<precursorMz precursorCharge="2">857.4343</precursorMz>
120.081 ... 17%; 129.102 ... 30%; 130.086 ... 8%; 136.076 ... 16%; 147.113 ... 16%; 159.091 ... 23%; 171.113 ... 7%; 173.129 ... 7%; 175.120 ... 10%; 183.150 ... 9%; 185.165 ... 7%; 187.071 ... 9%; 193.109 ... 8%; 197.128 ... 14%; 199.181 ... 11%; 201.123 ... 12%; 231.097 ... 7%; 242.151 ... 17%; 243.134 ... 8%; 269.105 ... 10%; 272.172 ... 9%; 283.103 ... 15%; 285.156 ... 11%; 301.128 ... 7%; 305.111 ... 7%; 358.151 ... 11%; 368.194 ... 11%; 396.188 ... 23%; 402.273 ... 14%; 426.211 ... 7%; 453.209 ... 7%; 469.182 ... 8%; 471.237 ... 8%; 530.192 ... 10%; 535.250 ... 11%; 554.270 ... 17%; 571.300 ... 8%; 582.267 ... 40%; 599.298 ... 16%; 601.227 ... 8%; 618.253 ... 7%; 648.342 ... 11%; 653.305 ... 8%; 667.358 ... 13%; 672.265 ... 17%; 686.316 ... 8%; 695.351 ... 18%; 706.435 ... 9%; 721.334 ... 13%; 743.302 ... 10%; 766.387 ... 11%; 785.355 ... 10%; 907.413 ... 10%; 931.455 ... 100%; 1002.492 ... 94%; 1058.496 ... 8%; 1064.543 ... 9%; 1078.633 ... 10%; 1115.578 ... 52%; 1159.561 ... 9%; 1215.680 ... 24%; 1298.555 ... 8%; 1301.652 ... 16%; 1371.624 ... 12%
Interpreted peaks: y9 = 931.455 | y10 = 1002.492 | y11 = 1115.578 | b6-NH3 = 582.267 | y1-H2O = 129.102 | b5-NH3 = 396.188 | immonium W = 159.091 | b7-NH3 = 695.351 | b3 = 242.151 | y1 = 147.113 | y12 = 1301.652 | b6 = 599.298 | y4 = 402.273 | int. LGN = 285.156 | int. GNW = 358.151 | b8-NH3 = 766.387 | y6 = 648.342 | int. PADMD = 530.192 | int. AD = 187.071 | y1-NH3 = 130.086 | int. PADMDA = 601.227 | a6 = 571.300 | int. LGNW = 471.237 | int. LG = 171.113 | int. NW = 301.128
Candidates:
1. GALGNWIAPADMDAAIK (99%)
Calculated monoisotopic mass: 1712.8556 Da | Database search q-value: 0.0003 | Source protein: Phosphoenolpyruvate carboxykinase [GTP] (PSYICH_LOCUS2945, A0A9P0G9B7) | Position in protein: 136-152

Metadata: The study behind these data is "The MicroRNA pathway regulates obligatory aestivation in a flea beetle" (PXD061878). Taxonomy: Psylliodes chrysocephalus. The sample: material: whole body, adult females (pool of 4). The peptides come from proteins digested with trypsin. Spectra from Q Exactive, fragmentation method HCD.